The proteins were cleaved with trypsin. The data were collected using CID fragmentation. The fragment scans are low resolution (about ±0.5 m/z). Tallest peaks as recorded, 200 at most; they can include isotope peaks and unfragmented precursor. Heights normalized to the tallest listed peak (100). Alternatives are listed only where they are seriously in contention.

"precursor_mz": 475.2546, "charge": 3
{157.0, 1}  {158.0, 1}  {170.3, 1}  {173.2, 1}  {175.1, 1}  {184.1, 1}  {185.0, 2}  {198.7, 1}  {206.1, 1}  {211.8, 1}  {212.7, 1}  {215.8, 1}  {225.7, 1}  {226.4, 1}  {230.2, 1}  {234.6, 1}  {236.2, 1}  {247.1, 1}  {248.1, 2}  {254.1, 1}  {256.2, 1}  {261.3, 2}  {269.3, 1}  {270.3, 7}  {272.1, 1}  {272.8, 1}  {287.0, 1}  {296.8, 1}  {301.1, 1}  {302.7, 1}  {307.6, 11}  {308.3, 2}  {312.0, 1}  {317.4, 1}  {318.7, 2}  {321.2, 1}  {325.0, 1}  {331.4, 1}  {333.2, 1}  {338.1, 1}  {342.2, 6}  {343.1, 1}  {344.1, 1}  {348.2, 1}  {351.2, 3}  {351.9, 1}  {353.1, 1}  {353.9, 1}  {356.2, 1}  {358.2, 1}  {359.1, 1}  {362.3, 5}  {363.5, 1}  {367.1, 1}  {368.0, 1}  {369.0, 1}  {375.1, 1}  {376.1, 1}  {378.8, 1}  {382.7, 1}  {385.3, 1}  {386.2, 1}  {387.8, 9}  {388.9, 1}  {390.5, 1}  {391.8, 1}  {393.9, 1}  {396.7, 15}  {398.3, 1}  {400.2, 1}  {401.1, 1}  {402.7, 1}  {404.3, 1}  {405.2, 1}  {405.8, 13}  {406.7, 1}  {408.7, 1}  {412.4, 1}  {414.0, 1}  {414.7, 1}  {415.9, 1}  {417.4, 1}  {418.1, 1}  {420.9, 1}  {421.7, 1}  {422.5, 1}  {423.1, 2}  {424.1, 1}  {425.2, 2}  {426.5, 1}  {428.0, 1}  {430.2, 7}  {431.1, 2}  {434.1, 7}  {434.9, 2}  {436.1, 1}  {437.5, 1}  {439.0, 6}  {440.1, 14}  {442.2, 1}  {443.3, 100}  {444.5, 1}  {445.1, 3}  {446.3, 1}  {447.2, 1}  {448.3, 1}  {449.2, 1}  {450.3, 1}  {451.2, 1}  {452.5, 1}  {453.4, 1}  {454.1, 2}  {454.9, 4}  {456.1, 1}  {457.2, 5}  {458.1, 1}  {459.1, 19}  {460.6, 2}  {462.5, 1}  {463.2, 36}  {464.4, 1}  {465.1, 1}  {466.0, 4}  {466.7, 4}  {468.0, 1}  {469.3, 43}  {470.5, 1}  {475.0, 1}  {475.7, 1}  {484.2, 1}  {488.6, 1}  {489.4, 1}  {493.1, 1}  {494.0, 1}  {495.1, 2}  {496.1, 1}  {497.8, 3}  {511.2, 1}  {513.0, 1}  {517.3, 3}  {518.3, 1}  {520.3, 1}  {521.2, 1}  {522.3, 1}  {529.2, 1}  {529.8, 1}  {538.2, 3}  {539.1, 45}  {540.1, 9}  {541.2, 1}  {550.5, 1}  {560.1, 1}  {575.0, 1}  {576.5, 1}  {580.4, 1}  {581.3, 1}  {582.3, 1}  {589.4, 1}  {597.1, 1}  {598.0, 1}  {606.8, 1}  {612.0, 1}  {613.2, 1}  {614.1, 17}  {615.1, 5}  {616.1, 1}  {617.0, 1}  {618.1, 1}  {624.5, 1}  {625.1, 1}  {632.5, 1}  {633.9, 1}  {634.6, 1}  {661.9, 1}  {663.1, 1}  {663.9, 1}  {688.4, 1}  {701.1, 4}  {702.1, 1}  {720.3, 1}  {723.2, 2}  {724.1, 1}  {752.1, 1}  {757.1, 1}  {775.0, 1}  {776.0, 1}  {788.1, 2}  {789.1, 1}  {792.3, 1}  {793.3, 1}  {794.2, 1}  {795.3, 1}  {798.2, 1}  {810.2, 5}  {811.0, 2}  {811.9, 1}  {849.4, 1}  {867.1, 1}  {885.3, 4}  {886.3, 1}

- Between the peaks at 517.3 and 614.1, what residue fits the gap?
  The residue matching the gap of 96.8 is proline (P), residue mass 97.1.

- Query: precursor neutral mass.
  1422.742 Da, where the mass equals 3 times (m/z − 1.00728).

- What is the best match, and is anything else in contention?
  #1 [TMT6plex]-HTAPSSPSPGTR, probability 99%

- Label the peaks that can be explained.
  y4: 430.2
y5: 517.3
y6: 614.1
y6^2: 307.6
y7: 701.1
y7^2: 351.2
y9: 885.3
y9^2: 443.3
b3: 539.1
b5^2: 362.3
b6: 810.2
b6^2: 405.8
b8^2: 497.8
y9-18^2: 434.1
b6-18^2: 396.7
b7-18^2: 445.1
a2: 440.1
precursor-18^3: 469.3
y4 13C: 431.1
y5 13C: 518.3
b3 13C: 540.1
y6 13C: 615.1
y7 13C: 702.1
b6 13C: 811.0
y9 13C: 886.3

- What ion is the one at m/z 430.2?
  The peak at m/z 430.2 comes from y4, that is, the last 4 residues (PGTR), charge 1+.

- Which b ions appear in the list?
  b3, b5, b6 and b8.

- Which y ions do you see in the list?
  y4, y5, y6, y7 and y9.

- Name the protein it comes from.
  Transforming growth factor-beta receptor-associated protein 1 (Tgfbrap1, Q3UR70), residues 848 to 859.